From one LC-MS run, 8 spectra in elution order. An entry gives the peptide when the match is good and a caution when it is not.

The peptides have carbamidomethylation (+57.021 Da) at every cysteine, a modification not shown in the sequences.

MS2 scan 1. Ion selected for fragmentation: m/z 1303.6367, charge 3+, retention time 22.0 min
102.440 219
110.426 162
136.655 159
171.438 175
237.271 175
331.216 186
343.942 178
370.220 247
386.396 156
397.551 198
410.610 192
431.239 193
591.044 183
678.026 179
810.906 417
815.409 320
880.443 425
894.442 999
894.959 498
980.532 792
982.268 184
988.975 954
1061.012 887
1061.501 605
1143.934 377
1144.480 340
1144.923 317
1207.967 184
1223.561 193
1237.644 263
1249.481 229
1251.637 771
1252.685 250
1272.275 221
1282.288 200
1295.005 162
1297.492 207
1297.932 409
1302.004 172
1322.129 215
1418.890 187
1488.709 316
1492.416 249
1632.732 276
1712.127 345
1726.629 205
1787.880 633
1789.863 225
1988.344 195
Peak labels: none
Ranking: unidentified

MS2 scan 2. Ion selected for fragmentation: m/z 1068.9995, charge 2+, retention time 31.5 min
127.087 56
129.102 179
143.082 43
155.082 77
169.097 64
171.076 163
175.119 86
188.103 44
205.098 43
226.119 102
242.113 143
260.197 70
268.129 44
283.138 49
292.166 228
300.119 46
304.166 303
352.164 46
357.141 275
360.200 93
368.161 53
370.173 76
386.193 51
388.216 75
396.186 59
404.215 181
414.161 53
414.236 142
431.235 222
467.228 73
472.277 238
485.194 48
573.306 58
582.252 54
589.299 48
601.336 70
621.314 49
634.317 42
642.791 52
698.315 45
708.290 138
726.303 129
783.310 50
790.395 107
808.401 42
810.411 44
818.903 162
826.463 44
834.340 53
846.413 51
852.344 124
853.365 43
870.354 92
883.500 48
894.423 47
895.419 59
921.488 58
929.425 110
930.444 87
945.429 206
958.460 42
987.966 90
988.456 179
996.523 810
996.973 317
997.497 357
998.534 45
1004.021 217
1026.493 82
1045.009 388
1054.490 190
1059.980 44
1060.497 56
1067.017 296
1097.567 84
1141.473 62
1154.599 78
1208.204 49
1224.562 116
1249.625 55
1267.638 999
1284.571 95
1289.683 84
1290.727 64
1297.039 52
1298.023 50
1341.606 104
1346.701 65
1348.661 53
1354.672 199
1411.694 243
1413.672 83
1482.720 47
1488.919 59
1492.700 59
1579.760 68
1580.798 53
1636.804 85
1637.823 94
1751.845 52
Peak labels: y1 175.119; y3 360.200; y4 431.235; y6 601.336; y8 826.463; y10 996.523; y11 1097.567; y12 1154.599; y13 1267.638; y13++ 634.317; y14 1354.672; y15 1411.694; y16 1482.720; y17 1579.760; y17++ 790.395; y18 1636.804; y18++ 818.903; y19 1751.845; y22++ 996.973; b9 726.303; b11 870.354; b14 1141.473; y13-H2O 1249.625; y22-H2O++ 987.966; y22-NH3++ 988.456; b5-H2O 368.161; b9-H2O 708.290; b11-H2O 852.344; a9 698.315; prec-H2O++ 1059.980; prec-NH3++ 1060.497; int(GP-CO) 127.087; int(P(+15.99)G-CO) 143.082; int(GP) 155.082; int(PA) 169.097; int(P(+15.99)G) 171.076; int(PQ) 226.119; int(P(+15.99)GA) 242.113; int(P(+15.99)GP) 268.129; int(GPQ) 283.138; int(P(+15.99)GAD) 357.141; int(P(+15.99)GPQ) 396.186; int(P(+15.99)GADG) 414.161
Ranking:
1. GSP(+15.99)GADGPAGSP(+15.99)GTP(+15.99)GPQGIAGQR - tentative

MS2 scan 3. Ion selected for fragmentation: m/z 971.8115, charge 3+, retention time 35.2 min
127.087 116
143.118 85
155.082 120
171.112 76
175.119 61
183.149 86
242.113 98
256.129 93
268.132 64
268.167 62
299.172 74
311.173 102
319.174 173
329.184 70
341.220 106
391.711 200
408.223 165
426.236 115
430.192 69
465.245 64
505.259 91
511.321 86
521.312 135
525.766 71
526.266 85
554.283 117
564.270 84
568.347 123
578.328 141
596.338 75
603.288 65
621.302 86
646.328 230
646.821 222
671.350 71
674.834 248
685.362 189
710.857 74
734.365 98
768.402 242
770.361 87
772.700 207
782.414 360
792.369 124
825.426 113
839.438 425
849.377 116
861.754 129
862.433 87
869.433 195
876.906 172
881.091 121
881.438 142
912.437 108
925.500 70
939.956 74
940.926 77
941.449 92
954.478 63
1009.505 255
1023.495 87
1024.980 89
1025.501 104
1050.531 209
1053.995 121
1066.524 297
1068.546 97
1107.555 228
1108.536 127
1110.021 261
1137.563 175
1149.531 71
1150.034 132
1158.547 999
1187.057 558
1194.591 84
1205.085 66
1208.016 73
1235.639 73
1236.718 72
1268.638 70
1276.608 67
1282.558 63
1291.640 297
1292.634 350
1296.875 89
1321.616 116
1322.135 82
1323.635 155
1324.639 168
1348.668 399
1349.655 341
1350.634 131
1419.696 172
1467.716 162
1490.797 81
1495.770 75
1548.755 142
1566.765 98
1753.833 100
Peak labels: none
Ranking: unidentified

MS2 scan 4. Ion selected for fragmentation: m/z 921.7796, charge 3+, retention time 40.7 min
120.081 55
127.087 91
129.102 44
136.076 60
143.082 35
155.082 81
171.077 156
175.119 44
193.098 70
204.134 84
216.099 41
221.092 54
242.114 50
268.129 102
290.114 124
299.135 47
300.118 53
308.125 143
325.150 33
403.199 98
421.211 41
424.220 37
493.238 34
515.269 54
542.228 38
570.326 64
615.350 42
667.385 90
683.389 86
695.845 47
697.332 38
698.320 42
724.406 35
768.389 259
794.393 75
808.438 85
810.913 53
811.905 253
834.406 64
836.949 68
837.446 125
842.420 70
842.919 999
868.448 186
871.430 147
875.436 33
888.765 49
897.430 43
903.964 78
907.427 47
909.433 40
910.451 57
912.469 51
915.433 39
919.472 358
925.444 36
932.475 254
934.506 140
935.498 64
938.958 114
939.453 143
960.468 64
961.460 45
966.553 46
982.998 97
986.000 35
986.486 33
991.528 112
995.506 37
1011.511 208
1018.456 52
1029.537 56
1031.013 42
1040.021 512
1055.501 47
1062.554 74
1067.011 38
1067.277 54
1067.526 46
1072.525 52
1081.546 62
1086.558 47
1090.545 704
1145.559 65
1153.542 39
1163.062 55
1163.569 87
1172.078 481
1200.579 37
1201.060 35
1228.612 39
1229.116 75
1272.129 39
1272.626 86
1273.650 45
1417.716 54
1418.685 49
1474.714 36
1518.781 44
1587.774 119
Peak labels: y1 175.119; y6 683.389; y15++ 768.389; y16++ 811.905; y17++ 868.448; y18++ 903.964; y19++ 932.475; y20++ 982.998; y21++ 1011.511; y22++ 1040.021; y23++ 1090.545; y24++ 1172.078; y25++ 1228.612; y26++ 1272.129; b2 221.092; b3 308.125; b4 421.211; y9-NH3 995.506; y22-H2O++ 1031.013; y23-H2O++ 1081.546; y24-H2O++ 1163.062; y24-NH3++ 1163.569; b3-H2O 290.114; b4-H2O 403.199; a2 193.098; int(GP-CO) 127.087; int(P(+15.99)G-CO) 143.082; int(GP) 155.082; int(P(+15.99)G) 171.077; int(TGG) 216.099; int(NSP) 299.135; int(P(+15.99)GGP) 325.150; Imm-Y 136.076; y25++ isotope 1229.116; y26++ isotope 1272.626
Ranking:
1. GYSLYTGGTGALSP(+15.99)GGPQAQNSPRPASR - fair

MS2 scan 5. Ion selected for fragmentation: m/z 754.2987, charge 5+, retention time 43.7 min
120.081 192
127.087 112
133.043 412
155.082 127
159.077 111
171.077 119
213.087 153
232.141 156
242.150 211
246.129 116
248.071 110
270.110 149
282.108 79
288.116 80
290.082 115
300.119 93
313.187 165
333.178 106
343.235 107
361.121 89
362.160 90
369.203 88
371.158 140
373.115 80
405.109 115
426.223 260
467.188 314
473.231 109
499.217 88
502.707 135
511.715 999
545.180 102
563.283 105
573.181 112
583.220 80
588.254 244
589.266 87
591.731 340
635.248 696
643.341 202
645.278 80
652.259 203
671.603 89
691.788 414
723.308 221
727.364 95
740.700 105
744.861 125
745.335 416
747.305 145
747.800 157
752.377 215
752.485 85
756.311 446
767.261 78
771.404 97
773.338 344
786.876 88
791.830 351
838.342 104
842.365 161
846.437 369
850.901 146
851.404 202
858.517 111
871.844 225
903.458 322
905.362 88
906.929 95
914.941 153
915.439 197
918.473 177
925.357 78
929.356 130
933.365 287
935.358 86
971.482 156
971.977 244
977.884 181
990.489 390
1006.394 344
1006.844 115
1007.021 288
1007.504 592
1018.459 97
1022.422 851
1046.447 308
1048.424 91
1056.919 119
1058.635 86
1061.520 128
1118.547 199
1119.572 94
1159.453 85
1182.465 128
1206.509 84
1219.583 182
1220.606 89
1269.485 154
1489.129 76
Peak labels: y2 232.141; y3 369.203; y4 426.223; y5 563.283; y6 723.308; y6++ 362.160; y7 838.342; y9 1022.422; y9++ 511.715; y10 1182.465; y10++ 591.731; y11 1269.485; y11++ 635.248; y12++ 691.788; y13++ 756.311; y14++ 791.830; y15++ 871.844; y16++ 929.356; y17++ 977.884; y17+++ 652.259; y18++ 1006.394; y19++ 1056.919; b4 473.231; b5 588.254; b6 645.278; b7 773.338; b8 933.365; b8++ 467.188; b9 1046.447; y9-H2O++ 502.707; y10-NH3++ 583.220; y13-H2O++ 747.305; y13-NH3++ 747.800; a9 1018.459; int(GP-CO) 127.087; int(GP) 155.082; int(TG) 159.077; int(PD) 213.087; int(SC) 248.071; int(GPD) 270.110; int(PSD-H2O) 282.108; int(CE) 290.082; int(PSD) 300.119; int(CAE) 361.121; int(TGPD) 371.158; int(PDC) 373.115; int(CED) 405.109; Imm-F 120.081; Imm-C(cam) 133.043
Ranking:
1. GRCVDGQCICEDGFTGPDCAELSCPSDCHGHGR selected as M+1 - firm

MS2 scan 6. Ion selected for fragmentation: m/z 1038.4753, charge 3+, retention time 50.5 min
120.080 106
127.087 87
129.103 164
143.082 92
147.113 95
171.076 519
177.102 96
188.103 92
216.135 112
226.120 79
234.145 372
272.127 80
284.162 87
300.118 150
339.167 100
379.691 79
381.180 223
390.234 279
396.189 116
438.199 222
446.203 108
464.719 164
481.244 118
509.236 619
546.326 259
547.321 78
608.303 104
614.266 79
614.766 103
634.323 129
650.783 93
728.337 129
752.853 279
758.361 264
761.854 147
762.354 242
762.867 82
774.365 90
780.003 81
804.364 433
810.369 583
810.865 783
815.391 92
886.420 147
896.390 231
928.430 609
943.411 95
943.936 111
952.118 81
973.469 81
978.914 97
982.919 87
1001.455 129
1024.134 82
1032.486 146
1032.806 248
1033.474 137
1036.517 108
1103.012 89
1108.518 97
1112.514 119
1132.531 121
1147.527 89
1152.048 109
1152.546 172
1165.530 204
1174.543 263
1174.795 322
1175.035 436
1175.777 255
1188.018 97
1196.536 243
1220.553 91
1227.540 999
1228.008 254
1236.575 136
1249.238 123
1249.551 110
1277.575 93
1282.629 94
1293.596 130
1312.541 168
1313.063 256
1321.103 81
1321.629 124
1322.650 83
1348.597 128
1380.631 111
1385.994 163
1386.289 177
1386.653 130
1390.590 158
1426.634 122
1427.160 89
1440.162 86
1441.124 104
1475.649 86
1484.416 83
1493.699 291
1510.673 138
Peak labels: y1 147.113; y2 234.145; y4 390.234; y6 546.326; y22++ 1152.546; b13++ 752.853; b14++ 810.369; b16++ 896.390; b22++ 1228.008; b24++ 1313.063; y1-H2O 129.103; y2-H2O 216.135; y11-H2O 1132.531; b28-NH3++ 1475.649; prec-NH3+++ 1032.806; b14++ isotope 810.865
Ranking:
1. SGNCYLDIRPRGDN(+0.98)GDTACSN(+0.98)EIGVGVSK - tentative
2. SGNCYLDIRPRGDN(+0.98)GDTACSNEIGVGVSK selected as M+1 - tentative

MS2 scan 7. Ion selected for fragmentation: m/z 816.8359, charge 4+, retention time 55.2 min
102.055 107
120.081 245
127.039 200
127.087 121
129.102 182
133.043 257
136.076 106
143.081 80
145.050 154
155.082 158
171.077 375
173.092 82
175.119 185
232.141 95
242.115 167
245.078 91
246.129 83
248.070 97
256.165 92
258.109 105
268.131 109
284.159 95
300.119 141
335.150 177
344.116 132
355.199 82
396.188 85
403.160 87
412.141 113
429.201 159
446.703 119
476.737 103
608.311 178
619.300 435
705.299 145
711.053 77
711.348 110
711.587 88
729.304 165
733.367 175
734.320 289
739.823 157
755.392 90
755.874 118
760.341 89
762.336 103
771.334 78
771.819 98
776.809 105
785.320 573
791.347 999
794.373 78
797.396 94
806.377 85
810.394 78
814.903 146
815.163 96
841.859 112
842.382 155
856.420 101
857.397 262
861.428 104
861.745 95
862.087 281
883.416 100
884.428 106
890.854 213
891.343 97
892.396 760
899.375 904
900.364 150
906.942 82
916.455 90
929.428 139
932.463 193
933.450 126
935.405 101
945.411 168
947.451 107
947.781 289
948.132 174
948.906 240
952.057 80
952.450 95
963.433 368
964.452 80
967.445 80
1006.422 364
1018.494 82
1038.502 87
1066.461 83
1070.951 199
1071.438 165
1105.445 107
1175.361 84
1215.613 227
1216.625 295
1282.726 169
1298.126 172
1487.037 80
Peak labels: y1 175.119; y2 335.150; y5 619.300; y6 734.320; y7 791.347; y8 892.396; y8++ 446.703; y9 963.433; b3 412.141; b6 729.304; b8 929.428; b12++ 705.299; b13++ 785.320; b14++ 841.859; b15++ 899.375; b16++ 948.906; b17++ 1006.422; b18++ 1070.951; y9-H2O 945.411; y10-H2O 1105.445; b13-NH3++ 776.809; b15-NH3++ 890.854; a1 133.043; int(AT-H2O) 155.082; int(AT) 173.092; int(DE) 245.078; Imm-E 102.055; Imm-F 120.081
Ranking:
1. CNHGFILSHNNDCIDVDECATGN(+0.98)GNLCR selected as M+1 - good

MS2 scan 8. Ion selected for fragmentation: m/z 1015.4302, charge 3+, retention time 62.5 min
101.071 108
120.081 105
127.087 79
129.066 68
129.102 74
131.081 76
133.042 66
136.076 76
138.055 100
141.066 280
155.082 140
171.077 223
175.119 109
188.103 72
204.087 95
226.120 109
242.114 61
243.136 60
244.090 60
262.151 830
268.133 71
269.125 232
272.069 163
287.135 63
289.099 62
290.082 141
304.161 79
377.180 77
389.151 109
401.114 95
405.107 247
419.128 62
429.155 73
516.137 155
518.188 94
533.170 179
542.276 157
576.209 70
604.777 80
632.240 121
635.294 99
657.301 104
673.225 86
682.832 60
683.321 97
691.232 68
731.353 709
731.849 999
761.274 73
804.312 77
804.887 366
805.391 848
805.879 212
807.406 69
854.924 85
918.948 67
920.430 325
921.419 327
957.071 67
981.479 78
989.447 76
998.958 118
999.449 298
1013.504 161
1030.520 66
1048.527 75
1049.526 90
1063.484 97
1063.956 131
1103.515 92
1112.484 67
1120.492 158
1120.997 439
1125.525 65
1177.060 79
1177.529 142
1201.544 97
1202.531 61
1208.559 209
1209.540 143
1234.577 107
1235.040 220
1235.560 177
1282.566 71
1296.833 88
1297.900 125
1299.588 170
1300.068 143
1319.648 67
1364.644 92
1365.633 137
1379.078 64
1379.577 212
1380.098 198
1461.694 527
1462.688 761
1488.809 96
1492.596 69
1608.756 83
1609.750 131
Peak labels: y1 175.119; y2 262.151; y5 635.294; y7 805.391; y8 920.430; y9 1048.527; y10 1208.559; y10++ 604.777; y12 1364.644; y12++ 682.832; y13 1461.694; y13++ 731.353; y14 1608.756; y14++ 804.887; y16++ 918.948; y17++ 998.958; y18++ 1063.484; y19++ 1120.997; y20++ 1177.529; y21++ 1235.040; y22++ 1299.588; y23++ 1379.577; b3 287.135; b5 576.209; b6 691.232; b7 804.312; y9-H2O 1030.520; y19-NH3++ 1112.484; b2-H2O 141.066; b3-H2O 269.125; b4-H2O 429.155; b6-H2O 673.225; a2 131.081; int(PG-CO) 127.087; int(PG) 155.082; int(CE-H2O) 272.069; int(QC) 289.099; int(CE) 290.082; int(CEV) 389.151; int(CED) 405.107; int(CEDI) 518.188; int(QCED) 533.170; int(PGVCK) 542.276; int(PGVCKN(+0.98)) 657.301; Imm-Q 101.071; Imm-F 120.081; Imm-C(cam) 133.042; y13++ isotope 731.849; y9 isotope 1049.526; y13 isotope 1462.688; y14 isotope 1609.750
Ranking:
1. GTQCEDIN(+0.98)ECEVFPGVCKN(+0.98)GLCVNSR - good

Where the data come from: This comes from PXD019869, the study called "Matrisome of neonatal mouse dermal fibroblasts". Sample source (organism): Mus musculus. Experimental condition: material: extracellular matrix deposited by neonatal dermal fibroblasts; genotype: wild type; extract: decellularized matrix, urea solubilized, deglycosylated, Lys-C/trypsin digest. The sample was digested using trypsin. The instrument in this experiment was LTQ Orbitrap Velos.